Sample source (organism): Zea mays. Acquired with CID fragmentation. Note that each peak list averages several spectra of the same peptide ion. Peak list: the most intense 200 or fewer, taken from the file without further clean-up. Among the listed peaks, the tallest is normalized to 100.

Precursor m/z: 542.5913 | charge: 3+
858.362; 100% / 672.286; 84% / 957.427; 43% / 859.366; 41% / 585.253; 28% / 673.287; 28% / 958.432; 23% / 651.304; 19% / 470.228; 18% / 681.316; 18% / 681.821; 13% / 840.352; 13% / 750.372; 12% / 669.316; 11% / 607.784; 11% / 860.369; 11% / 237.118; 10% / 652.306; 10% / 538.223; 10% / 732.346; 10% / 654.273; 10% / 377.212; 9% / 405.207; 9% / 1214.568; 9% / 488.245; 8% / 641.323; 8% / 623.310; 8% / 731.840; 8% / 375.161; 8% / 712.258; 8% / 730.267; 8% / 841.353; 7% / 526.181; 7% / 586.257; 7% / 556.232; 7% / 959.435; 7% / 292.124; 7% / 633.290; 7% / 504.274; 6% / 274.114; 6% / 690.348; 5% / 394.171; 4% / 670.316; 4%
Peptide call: YTFGSIVWSDGEHK
ID confidence: 0.99
Competing matches: -
PTMs: none | Elemental formula: C75H104N18O23
Peak labels:
- 237.118: a2
- 274.114: internal-WS
- 292.124: internal-FGS
- 394.171: b3-18
- 405.207: internal-FGSI
- 470.228: y4
- 538.223: b5-18
- 556.232: b5
- 585.253: y5
- 586.257: y5+i
- 607.784: y11^2
- 641.323: a6
- 651.304: b6-18
- 652.306: b6-18+i
- 654.273: y6-18
- 669.316: b6
- 670.316: b6+i
- 672.286: y6
- 673.287: y6+i
- 681.316: y12^2
- 681.821: y12^2+i
- 731.840: y13^2
- 732.346: y13^2+i
- 750.372: b7-18
- 840.352: y7-18
- 841.353: y7-18+i
- 858.362: y7
- 859.366: y7+i
- 860.369: y7+2i
- 957.427: y8
- 958.432: y8+i
- 959.435: y8+2i
- 1214.568: y11